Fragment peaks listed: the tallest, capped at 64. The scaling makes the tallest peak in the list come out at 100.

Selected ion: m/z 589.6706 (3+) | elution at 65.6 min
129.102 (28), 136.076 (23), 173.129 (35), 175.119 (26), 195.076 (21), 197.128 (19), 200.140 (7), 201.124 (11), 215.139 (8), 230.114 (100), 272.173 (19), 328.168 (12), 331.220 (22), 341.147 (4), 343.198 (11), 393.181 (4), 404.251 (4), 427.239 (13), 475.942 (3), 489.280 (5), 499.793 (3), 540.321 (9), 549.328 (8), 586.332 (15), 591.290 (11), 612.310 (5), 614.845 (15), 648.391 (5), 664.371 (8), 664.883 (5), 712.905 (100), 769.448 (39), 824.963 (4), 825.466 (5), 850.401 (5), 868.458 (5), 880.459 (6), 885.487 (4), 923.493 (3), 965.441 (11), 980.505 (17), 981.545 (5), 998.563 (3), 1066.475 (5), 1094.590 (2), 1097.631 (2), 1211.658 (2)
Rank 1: TQLPVMVIITPQDRR (near certain)
Mods: none; Theoretical neutral mass: 1765.9873 Da; Mass error: +1.5 ppm; Intensity explained: 61%; Cleavages seen: 8 of 14; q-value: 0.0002; From protein: Nucleolar protein 6 (Nol6, Q8R5K4); Location: 948-962; Protein's organism: Mus musculus
Fragment ions:
129.102 28 unassigned
136.076 23 unassigned
173.129 35 unassigned
175.119 26 y1
195.076 21 unassigned
197.128 19 int PV
200.140 7 unassigned
201.124 11 unassigned
215.139 8 int IT
230.114 100 b2
272.173 19 unassigned
328.168 12 int PVM
331.220 22 y2
341.147 4 int PQD
343.198 11 b3
393.181 4 unassigned
404.251 4 unassigned
427.239 13 int PVMV
475.942 3 unassigned
489.280 5 unassigned
499.793 3 y8++
540.321 9 y9-H2O++
549.328 8 y9++
586.332 15 unassigned
591.290 11 unassigned
612.310 5 unassigned
614.845 15 y10++
648.391 5 unassigned
664.371 8 unassigned
664.883 5 unassigned
712.905 100 y12++
769.448 39 y13++
824.963 4 y14-NH3++
825.466 5 y14-NH3++ 13C
850.401 5 unassigned
868.458 5 y7-NH3
880.459 6 unassigned
885.487 4 y7
923.493 3 unassigned
965.441 11 unassigned
980.505 17 unassigned
981.545 5 y8-NH3
998.563 3 unassigned
1066.475 5 unassigned
1094.590 2 unassigned
1097.631 2 unassigned
1211.658 2 y10-NH3

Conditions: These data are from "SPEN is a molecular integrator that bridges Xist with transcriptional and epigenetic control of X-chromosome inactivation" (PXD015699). In terms of species, the sample is from Mus musculus. Sample details: material: nuclear extract; extract: GFP-trap immunoprecipitate. The digest was prepared with trypsin. The instrument was Q Exactive HF-X, and the fragmentation method was HCD.